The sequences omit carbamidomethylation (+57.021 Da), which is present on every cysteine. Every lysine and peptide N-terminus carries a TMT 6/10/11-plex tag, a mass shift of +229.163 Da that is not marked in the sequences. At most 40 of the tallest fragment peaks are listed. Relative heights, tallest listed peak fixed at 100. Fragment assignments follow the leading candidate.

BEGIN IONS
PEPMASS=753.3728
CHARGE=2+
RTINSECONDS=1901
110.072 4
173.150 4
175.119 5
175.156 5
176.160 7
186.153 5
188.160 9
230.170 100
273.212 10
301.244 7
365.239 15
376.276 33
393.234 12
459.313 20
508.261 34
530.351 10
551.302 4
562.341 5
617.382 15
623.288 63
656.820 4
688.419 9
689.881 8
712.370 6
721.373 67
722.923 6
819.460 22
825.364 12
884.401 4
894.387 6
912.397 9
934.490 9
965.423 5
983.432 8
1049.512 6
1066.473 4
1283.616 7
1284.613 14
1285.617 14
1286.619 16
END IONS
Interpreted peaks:
* 376.276 = y(1) +K
* 393.234 = b(1) +Y
* 508.261 = b(2) +D
* 623.288 = b(3) +D
* 825.364 = b(5) +MA
* 912.397 = b(6) +S
* 983.432 = b(7) +A
* 459.313 = y(2)-CH4SO
* 530.351 = y(3)-CH4SO
* 617.382 = y(4)-CH4SO
* 688.419 = y(5)-CH4SO
* 819.460 = y(6)-CH4SO
* 934.490 = y(7)-CH4SO
* 1049.512 = y(8)-CH4SO
* 894.387 = b(6)-H2O
* 965.423 = b(7)-H2O
* 1066.473 = b(8)-CH4SO
* 365.239 = a(1)
* 884.401 = a(6)
* 721.373 = parent-CH4SO++
* 230.170 = intact tag
Peptide call: YDDMASAM[+15.9949]K
Assignment confidence: confident
Mods: oxidation on M8 | Precursor mass error: +0.2 ppm | Source protein: 14-3-3 protein eta (Ywhah, P68510) | Location: 20-28

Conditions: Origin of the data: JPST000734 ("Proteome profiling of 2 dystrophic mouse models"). This sample is of Mus musculus origin. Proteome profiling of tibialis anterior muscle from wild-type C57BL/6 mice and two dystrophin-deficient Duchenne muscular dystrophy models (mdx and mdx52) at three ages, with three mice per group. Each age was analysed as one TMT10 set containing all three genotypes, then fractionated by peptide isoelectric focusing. The sample: strain: C57BL/6 background; material: tibialis anterior muscle; health: mixed: healthy and Duchenne muscular dystrophy models; multiplexed genotypes: wild type, mdx, mdx52 (3 mice each); fraction: IEF fraction 24. For digestion, trypsin was used. Acquisition details: instrument Q Exactive, fragmentation HCD.